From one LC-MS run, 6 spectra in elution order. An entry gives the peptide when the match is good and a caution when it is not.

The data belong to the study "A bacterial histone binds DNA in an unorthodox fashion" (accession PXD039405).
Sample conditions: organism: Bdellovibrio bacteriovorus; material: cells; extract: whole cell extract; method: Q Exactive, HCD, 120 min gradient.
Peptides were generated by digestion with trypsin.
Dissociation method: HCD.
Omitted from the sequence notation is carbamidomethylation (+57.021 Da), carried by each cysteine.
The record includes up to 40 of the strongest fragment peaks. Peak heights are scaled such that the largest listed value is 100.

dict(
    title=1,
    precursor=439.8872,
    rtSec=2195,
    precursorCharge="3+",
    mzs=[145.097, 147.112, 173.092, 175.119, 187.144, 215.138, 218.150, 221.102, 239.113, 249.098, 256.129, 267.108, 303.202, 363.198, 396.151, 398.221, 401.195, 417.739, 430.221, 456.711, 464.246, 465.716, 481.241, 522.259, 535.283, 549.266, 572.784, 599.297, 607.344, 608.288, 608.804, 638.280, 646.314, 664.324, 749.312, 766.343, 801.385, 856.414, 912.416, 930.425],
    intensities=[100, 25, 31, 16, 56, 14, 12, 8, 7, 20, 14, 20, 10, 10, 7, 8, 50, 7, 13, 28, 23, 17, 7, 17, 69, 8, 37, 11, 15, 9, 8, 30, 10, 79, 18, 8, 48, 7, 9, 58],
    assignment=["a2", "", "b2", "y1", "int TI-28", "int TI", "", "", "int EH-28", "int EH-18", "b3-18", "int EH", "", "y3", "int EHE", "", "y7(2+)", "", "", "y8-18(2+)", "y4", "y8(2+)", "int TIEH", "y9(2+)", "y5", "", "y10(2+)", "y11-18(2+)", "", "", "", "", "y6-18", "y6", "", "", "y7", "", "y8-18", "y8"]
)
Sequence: TATIEHEATTSR picked at isotope +1, probability 95%
Calculated mass: 1315.6368 Da
Stretches of unproven order: T1-A2, T10-S11

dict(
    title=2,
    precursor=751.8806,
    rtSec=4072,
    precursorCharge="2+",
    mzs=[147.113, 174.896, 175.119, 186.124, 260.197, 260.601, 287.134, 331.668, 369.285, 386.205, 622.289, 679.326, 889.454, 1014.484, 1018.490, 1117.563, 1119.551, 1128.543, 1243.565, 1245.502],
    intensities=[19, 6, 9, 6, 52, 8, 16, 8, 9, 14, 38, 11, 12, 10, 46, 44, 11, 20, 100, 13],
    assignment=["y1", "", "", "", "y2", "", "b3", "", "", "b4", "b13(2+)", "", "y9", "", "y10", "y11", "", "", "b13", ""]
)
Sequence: TANVVEHAAAAADLK plus a sodium ion in place of a proton (+21.982 Da), site not determined, probability 40%

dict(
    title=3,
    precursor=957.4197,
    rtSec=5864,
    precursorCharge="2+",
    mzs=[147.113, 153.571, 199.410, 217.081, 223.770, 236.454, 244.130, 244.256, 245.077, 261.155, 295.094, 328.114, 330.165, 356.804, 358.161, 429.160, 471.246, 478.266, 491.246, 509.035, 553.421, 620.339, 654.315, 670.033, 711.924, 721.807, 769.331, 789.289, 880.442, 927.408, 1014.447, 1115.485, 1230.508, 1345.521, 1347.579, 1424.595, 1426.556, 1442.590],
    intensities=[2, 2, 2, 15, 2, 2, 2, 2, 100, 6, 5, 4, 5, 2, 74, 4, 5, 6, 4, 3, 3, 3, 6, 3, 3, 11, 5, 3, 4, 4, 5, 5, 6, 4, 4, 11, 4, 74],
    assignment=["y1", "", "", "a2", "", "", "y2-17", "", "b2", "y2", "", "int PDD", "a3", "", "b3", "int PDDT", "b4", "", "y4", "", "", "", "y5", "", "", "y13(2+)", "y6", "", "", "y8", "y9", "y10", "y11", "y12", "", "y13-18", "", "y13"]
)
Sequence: DELIPDDTSSADYTENK picked at isotope +1, probability 99%
Calculated mass: 1911.8222 Da
Source protein: Outer membrane efflux protein (tolC, Q6MP65)
Position in protein: 478-494
Stretches of unproven order: D1-E2, S10-A11, T14-E15

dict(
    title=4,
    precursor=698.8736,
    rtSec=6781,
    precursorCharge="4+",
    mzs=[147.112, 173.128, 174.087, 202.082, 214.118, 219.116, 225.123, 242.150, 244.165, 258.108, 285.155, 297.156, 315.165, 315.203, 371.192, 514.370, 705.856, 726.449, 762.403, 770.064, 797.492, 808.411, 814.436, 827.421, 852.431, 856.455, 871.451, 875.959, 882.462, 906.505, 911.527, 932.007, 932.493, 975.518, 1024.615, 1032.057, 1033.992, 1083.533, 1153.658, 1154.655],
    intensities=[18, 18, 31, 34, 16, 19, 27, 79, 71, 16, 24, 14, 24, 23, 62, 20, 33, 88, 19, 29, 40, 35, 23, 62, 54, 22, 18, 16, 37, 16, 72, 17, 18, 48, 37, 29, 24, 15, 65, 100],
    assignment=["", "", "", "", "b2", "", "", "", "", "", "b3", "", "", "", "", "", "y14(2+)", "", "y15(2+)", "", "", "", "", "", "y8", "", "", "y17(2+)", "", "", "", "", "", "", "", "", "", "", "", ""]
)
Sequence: VNAVGLVASTENLINGSATKPGDVHTAR picked at isotope +1, probability 60%

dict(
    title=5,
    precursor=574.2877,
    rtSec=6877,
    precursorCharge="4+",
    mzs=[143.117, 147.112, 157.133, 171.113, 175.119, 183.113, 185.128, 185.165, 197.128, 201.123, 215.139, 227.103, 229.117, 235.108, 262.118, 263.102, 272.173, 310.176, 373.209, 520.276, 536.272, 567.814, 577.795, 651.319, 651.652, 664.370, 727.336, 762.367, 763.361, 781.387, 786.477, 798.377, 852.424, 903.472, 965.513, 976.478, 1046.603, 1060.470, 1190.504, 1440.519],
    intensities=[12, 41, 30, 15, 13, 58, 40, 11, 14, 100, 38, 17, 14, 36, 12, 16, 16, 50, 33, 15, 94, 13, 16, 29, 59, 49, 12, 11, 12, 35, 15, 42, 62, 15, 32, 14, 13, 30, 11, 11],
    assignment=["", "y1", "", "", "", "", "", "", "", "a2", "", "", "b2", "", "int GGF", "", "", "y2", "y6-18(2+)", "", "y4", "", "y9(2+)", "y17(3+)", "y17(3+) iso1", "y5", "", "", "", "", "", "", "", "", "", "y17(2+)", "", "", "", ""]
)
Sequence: EVIGGFAHWAAFDEVKPEYK picked at isotope +1, probability 90%
Calculated mass: 2292.1215 Da
Source protein: Sugar fermentation stimulation protein homolog (sfsA, P61662)
Position in protein: 101-120
Stretches of unproven order: E1-V2, G4-A11, F12-V15, P17-E18

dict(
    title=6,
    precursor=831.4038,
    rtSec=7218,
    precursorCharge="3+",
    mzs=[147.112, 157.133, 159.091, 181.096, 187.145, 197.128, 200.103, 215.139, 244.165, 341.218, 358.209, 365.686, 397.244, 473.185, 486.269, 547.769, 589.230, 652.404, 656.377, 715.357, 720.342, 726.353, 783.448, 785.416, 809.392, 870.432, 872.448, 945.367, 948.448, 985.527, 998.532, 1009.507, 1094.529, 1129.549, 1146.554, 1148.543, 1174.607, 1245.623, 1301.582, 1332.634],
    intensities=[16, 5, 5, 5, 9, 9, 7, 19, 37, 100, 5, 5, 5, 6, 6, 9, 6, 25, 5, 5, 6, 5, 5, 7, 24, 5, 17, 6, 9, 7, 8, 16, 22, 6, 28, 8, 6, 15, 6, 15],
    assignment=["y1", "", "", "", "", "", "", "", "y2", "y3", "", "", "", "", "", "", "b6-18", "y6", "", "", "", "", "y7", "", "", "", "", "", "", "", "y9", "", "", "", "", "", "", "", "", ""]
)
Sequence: SGTM(+15.99)DVILAGGTENMSQMPTLPPK picked at isotope +1, probability 60%; SGTMDVILAGGTENM(+15.99)SQMPTLPPK picked at isotope +1, probability 30%
Positional isomers that this scan does not fully resolve.
Source protein: Acetyl-CoA acyltransferase (B9G79_09880, A0A1Z3N8S5)
Position in protein: 107-130